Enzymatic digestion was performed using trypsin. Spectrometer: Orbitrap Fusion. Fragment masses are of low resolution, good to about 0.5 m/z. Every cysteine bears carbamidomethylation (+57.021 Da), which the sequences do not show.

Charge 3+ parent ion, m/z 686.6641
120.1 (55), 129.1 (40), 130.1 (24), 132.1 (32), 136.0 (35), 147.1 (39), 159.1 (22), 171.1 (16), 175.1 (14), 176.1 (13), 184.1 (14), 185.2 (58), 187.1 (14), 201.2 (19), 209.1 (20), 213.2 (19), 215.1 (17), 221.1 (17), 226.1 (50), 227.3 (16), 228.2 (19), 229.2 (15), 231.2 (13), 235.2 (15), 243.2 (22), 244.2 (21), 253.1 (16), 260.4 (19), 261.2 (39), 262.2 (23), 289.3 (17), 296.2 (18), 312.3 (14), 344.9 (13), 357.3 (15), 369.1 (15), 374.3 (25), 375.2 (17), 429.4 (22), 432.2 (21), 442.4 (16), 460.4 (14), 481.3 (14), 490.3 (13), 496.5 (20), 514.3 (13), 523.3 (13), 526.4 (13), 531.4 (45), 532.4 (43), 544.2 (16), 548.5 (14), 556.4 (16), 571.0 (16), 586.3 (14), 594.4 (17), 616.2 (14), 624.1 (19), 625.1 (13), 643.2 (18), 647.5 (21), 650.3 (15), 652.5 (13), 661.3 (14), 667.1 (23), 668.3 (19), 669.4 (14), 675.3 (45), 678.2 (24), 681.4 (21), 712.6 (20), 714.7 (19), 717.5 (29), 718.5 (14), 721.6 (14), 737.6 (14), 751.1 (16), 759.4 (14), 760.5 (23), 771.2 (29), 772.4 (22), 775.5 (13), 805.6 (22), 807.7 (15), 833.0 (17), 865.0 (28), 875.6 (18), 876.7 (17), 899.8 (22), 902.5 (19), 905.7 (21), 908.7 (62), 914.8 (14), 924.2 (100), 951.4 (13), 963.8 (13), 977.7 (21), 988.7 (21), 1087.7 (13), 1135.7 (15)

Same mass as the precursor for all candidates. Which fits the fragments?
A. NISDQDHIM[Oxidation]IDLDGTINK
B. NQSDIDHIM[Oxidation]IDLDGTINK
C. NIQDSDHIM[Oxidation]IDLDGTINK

Answer: B
How many b and y ions does each candidate match? 14 for A, 17 for B and 14 for C.

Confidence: 0.99
Labelled peaks:
- y1, 147.1
- y2, 261.2
- y3, 374.3
- y5, 532.4
- y6, 647.5
- y7, 760.5
- y8, 875.6
- y13²⁺, 751.1
- y14²⁺, 807.7
- y15²⁺, 865.0
- y16²⁺, 908.7
- y1-H2O, 129.1
- y3-NH3, 357.3
- y5-H2O, 514.3
- b2-NH3, 226.1
- a2, 215.1
- b2 or y2-H2O, 243.2